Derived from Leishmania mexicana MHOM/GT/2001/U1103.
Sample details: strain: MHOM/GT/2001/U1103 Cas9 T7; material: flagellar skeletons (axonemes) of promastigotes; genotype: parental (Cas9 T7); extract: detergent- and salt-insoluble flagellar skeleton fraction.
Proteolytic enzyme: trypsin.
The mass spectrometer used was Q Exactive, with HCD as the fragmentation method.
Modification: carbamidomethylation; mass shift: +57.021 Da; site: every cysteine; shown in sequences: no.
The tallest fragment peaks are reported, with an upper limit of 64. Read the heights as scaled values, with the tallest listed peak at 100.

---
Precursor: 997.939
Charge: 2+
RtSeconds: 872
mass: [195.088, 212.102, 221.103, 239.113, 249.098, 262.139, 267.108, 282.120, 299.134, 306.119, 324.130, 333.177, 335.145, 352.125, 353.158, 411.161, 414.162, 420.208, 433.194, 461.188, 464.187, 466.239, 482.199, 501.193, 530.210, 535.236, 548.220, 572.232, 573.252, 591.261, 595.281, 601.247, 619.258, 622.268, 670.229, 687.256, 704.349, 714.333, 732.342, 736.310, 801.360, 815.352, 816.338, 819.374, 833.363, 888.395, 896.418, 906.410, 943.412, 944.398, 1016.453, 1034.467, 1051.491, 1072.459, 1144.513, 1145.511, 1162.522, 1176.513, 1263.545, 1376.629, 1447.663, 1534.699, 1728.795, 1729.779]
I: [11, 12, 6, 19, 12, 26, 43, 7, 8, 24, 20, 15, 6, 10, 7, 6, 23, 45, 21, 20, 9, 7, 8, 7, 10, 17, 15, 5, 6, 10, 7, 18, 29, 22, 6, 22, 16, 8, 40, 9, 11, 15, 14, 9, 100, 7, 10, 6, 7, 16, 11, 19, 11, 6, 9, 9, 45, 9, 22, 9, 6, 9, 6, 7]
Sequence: HEGHSAISSQQPNSDSADK [0.90]
Chemical formula: C79H123N27O34
Calculated monoisotopic mass: 1993.8726 Da
Explained intensity: 88%
Bonds covered: 16 of 18
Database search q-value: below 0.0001
Protein match: Soluble NSF attachment protein, SNAP family protein (LMXM_02_0310, E9AJJ4)
Measured neutral mass: 1993.863 Da
What each peak is: 195.088 [int GH]; 212.102 [int PN]; 239.113 [a2+]; 249.098 [b2-H2O+]; 262.139 [y2+]; 267.108 [b2+]; 282.120 [int GHS]; 299.134 [int PNS]; 306.119 [b3-H2O+]; 324.130 [b3+]; 333.177 [y3+]; 353.158 [int GHSA]; 411.161 [int EGHS]; 414.162 [int PNSD]; 420.208 [y4+]; 433.194 [a4+]; 461.188 [b4+]; 501.193 [int PNSDS]; 530.210 [b5-H2O+]; 535.236 [y5+]; 548.220 [b5+]; 572.232 [int PNSDSA]; 573.252 [b11-NH3++]; 591.261 [a6+]; 601.247 [b6-H2O+]; 619.258 [b6+]; 622.268 [y6+]; 704.349 [a7+]; 714.333 [b7-H2O+]; 732.342 [b7+]; 736.310 [y7+]; 801.360 [b8-H2O+]; 815.352 [y8-H2O+]; 816.338 [y8-NH3+]; 819.374 [b8+]; 833.363 [y8+]; 888.395 [b9-H2O+]; 906.410 [b9+]; 943.412 [y9-H2O+]; 944.398 [y9-NH3+]; 1016.453 [b10-H2O+]; 1034.467 [b10+]; 1072.459 [y10-NH3+]; 1144.513 [b11-H2O+]; 1145.511 [b11-H2O+ M+1]; 1162.522 [b11+]; 1176.513 [y11+]; 1263.545 [y12+]; 1376.629 [y13+]; 1447.663 [y14+]; 1534.699 [y15+]